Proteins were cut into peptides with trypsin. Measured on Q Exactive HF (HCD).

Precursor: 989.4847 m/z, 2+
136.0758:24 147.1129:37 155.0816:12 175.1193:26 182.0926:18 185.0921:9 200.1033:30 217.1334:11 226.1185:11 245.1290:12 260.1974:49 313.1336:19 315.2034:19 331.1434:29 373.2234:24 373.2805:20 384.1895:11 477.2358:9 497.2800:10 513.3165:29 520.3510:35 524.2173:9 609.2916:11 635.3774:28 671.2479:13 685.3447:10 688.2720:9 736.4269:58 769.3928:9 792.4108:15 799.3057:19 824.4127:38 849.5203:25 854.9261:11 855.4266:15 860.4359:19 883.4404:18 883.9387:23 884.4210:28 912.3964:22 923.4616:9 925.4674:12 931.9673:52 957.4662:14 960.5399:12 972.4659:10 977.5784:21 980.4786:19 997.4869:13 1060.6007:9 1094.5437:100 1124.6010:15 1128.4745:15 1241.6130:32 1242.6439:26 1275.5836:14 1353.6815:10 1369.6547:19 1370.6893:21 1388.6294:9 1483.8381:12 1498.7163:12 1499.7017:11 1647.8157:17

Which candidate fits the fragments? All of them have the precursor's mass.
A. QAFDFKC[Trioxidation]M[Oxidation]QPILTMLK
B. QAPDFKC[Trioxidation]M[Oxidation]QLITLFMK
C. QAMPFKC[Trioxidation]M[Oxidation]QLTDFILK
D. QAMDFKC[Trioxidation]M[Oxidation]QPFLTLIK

QAMPFKC[Trioxidation]M[Oxidation]QLTDFILK, choice C. How many b and y ions match? 5 for A, 2 for B, 14 for C and 7 for D.

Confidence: good, 90%
Peak annotations: 147.1129: y1; 182.0926: b2-H2O; 200.1033: b2; 260.1974: y2; 313.1336: b3-H2O; 331.1434: b3; 373.2234: PFK internal; 373.2805: y3; 477.2358: LTDF internal; 520.3510: y4; 524.2173: PFKC[Trioxidation] internal; 635.3774: y5; 685.3447: b6-H2O; 736.4269: y6; 792.4108: y13-CH4SO^2+; 824.4127: y13^2+; 849.5203: y7; 960.5399: y8-NH3; 977.5784: y8; 980.4786: precursor-H2O^2+; 1060.6007: y9-CH4SO; 1124.6010: y9; 1275.5836: y10; 1647.8157: y13